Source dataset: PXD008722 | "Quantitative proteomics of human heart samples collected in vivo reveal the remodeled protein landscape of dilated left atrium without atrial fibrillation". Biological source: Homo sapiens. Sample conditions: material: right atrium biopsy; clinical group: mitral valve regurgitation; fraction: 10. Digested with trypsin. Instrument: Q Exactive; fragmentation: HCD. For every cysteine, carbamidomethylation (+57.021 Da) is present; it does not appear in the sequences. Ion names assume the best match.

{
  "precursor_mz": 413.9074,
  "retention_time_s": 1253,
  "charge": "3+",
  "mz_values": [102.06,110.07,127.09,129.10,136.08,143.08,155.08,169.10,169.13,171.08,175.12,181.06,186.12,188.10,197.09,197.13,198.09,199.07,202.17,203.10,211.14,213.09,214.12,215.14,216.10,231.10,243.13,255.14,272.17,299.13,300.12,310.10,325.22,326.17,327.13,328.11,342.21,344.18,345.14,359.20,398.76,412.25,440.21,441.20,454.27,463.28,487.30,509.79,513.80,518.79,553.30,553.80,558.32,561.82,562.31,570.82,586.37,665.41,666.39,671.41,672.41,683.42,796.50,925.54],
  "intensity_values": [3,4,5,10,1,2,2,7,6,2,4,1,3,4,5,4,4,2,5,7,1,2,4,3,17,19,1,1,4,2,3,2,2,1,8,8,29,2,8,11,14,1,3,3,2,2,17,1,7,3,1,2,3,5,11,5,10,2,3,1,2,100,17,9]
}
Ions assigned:
175.12 y1+ +R
272.17 y2+ +P
359.20 y3+ +S
487.30 y4+ +K
586.37 y5+ +V
683.42 y6+ +P
342.21 y6++
796.50 y7+ +L
398.76 y7++
925.54 y8+ +E
463.28 y8++
513.80 y9++ +T
570.82 y10++ +N
214.12 b2+ +VN
255.14 y2-NH3+
665.41 y6-H2O+
666.39 y6-NH3+
454.27 y8-H2O++
561.82 y10-H2O++
562.31 y10-NH3++
197.09 b2-NH3+
186.12 a2+
169.13 internal-PV-CO
188.10 internal-NT-CO
197.13 internal-PV
198.09 internal-NT-H2O
203.10 internal-TE-CO
211.14 internal-LP
213.09 internal-TE-H2O
215.14 internal-EL-CO
216.10 internal-NT
231.10 internal-TE
243.13 internal-EL
325.22 internal-PVK
326.17 internal-TEL-H2O
327.13 internal-NTE-H2O
344.18 internal-TEL
345.14 internal-NTE
412.25 internal-PVKS
102.06 imm E
Proposed sequence: VNTELPVKSPR
Probability: 0.99
Molecular formula: C54H94N16O17
Theoretical neutral mass: 1238.6983 Da
Mass error: +1.7 ppm
Explained intensity: 83%
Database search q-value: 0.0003
Protein's organism: Homo sapiens